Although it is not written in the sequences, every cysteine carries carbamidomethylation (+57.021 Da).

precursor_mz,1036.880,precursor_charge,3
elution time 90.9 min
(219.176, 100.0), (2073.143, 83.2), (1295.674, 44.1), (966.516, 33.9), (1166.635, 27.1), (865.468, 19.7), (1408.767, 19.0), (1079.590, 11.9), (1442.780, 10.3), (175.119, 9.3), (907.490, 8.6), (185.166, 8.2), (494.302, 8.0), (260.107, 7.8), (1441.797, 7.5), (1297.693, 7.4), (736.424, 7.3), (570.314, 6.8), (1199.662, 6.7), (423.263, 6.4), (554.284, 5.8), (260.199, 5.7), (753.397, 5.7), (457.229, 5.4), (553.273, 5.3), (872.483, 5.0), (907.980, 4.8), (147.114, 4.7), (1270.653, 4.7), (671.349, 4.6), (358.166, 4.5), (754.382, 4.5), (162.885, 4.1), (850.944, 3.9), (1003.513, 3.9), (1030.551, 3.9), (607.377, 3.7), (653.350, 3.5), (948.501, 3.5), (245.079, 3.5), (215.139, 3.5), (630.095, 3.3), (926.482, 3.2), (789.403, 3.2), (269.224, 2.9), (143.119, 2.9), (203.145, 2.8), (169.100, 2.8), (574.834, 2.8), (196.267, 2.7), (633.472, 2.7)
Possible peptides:
1) VLDELTLTKADLEMQIESLTEELAYLK (confidence 99%)
PTMs: none
Intensity explained: 48%
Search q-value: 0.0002
Protein match: Keratin, type I cytoskeletal 10 (KRT10, P13645)
Residues: 258-284
What each peak is:
m/z 147.114: y1
m/z 185.166: a2
m/z 215.139: LT internal
m/z 245.079: DE internal
m/z 260.107: MQ internal
m/z 260.199: y2
m/z 423.263: y3
m/z 457.229: b4
m/z 494.302: y4
m/z 570.314: b5
m/z 607.377: y5
m/z 653.350: b6-18
m/z 671.349: b6
m/z 736.424: y6
m/z 850.944: b15^2
m/z 865.468: y7
m/z 907.490: b16^2
m/z 948.501: y8-18
m/z 966.516: y8
m/z 1079.590: y9
m/z 1166.635: y10
m/z 1199.662: b11
m/z 1295.674: y11
m/z 1408.767: y12
m/z 1441.797: b13

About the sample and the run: Organism: Homo sapiens. Conditions of this sample: material: laser-microdissected glomeruli (FFPE kidney biopsy); clinical group: C3 glomerulonephritis. Enzyme used for proteolysis: trypsin.